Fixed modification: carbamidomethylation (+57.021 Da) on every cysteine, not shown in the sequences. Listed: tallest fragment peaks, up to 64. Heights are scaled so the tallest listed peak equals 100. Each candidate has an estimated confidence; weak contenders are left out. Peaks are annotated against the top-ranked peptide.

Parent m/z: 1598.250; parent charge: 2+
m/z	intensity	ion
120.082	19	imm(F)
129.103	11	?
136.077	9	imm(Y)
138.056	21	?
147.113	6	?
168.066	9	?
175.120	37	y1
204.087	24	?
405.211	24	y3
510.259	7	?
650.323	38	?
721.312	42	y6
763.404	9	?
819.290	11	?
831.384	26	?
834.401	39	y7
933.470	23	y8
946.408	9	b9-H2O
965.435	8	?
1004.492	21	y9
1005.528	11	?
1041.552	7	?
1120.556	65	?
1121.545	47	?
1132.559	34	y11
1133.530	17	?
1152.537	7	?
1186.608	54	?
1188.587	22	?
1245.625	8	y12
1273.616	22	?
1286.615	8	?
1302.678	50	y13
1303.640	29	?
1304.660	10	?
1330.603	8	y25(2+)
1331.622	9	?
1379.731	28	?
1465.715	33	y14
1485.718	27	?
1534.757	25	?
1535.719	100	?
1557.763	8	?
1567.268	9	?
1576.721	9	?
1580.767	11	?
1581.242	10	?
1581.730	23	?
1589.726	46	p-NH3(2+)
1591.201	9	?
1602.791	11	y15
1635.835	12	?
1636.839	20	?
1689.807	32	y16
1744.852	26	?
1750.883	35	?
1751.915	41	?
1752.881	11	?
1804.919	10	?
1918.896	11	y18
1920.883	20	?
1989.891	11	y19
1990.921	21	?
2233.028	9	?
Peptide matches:
- TFASEDEAIELANDSHYGLGAAVISNDTER	0.99
Modifications: none; Calculated monoisotopic mass: 3194.4640 Da; Intensity explained: 33%; Bonds covered: 15 of 29; Source protein: Aminoaldehyde dehydrogenase ALDH10A8, chloroplastic (ALDH10A8, Q9S795); Protein positions: 403-432; Species: Arabidopsis thaliana; Order not fixed by the main ion series: T1-E5, D6-L11, N13-D14, G20-A21, S25-D27, T28-E29

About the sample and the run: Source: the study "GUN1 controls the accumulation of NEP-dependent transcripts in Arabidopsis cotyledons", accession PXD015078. This sample is of Arabidopsis thaliana origin. Sample details: strain: Col-0; genotype: wild type; material: seedlings (cotyledons); treatment: lincomycin; time: 6 days after sowing; extract: soluble protein fraction. The proteins were cleaved with trypsin. The measurements were made on Q Exactive.